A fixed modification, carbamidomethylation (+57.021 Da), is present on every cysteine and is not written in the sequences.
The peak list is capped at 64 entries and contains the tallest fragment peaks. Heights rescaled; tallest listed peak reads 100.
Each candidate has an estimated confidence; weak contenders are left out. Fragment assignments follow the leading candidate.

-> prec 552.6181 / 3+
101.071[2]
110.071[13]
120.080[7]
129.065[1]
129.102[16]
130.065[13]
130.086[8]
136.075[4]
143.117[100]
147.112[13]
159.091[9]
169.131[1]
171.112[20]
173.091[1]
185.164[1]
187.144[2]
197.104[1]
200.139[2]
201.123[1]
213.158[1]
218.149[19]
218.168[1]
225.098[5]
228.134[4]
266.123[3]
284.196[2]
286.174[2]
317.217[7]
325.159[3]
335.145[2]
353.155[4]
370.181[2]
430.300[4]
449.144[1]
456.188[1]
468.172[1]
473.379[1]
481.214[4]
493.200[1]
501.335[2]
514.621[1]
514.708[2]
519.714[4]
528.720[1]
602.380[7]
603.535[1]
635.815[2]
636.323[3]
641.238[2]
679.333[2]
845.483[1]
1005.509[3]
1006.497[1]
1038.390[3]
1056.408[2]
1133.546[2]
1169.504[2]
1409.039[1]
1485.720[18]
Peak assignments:
mz,ion
147.112,y1 +K
218.149,y2 +A
317.217,y3 +V
430.300,y4 +L
501.335,y5 +A
602.380,y6 +T
845.483,y8 +GW
1005.509,y9 +C
635.815,y11^2 +HQ
679.333,y12^2 +S
1485.720,y14 +GA
171.112,b2 +GL
228.134,b3 +G
129.102,y1-H2O
130.086,y1-NH3
201.123,y2-NH3
143.117,a2
200.139,a3
129.065,int(GA)
173.091,int(TA)
185.164,int(LV-CO)
197.104,int(SH-CO)
213.158,int(LV)
225.098,int(SH)
266.123,int(HQ)
284.196,int(ALV)
286.174,int(TAL)
335.145,int(SHQ-H2O)
353.155,int(SHQ)
101.071,Imm-Q
110.071,Imm-H
159.091,Imm-W
636.323,y11^2 13C
Top hit: GLGASHQCGWTALVAK
Estimated confidence: confident
Not ruled out: -
Molecular formula: C72H114N22O21S
Monoisotopic mass: 1654.8250 Da
Mass error: +4.5 ppm
Backbone bonds with an ion: 12 of 15
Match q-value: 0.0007
Precursor neutral mass: 1654.832 Da

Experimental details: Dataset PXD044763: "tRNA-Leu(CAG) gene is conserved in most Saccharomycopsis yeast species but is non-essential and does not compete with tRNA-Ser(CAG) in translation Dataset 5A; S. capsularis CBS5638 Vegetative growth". The sample was prepared from Saccharomycopsis capsularis. Cleavage enzyme: trypsin. MS/MS acquired on Q Exactive. These are deconvoluted peaks, so an ion of higher charge, the precursor included, can appear at its 1+ m/z.